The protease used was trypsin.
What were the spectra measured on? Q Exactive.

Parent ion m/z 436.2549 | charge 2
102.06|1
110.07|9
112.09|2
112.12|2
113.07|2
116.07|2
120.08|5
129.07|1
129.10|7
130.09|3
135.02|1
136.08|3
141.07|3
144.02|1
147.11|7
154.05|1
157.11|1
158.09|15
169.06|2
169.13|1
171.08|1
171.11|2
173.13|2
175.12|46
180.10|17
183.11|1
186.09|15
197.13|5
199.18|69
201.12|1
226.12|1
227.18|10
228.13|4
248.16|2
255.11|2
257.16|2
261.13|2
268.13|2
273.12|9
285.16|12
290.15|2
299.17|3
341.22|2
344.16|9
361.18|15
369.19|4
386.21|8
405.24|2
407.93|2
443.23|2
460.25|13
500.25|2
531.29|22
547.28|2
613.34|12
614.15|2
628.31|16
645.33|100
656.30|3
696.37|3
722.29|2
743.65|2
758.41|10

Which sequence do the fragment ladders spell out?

The precursor, m/z 436.2549 with charge state 2+, has neutral mass 870.495 Da.

y series | from C-terminus | start H2O + H+ (19.018):
y1 175.12: +156.10 = R
y2 290.15: +115.03 = D
y4 531.29: +241.14 = tentatively L/I + Q, order unknown
y5 645.33: +114.04 = N
y6 758.41: +113.08 = L/I
What remains between the final y ion and the whole peptide (MH+)? 113.09 = L/I

b ions in order from the N-terminus, measured from a proton (1.007):
b2 227.18: +226.17 = possibly L/I + L/I
b3 341.22: +114.04 = N

Together the steps give LLN<241.14>DR, with each open stretch written as its mass. Each L may be isoleucine.

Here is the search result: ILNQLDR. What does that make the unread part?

The gap of 241.14 is QL, calculated 241.143.
Peptide mass: 870.492 Da (calculated).

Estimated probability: 95%
Fragment assignments:
- 112.09: immonium R-NH3
- 157.11: y1-H2O
- 158.09: y1-NH3
- 175.12: y1
- 199.18: a2
- 227.18: b2
- 228.13: int(LN)
- 273.12: y2-NH3
- 290.15: y2
- 341.22: b3
- 531.29: y4
- 628.31: y5-NH3
- 645.33: y5
- 758.41: y6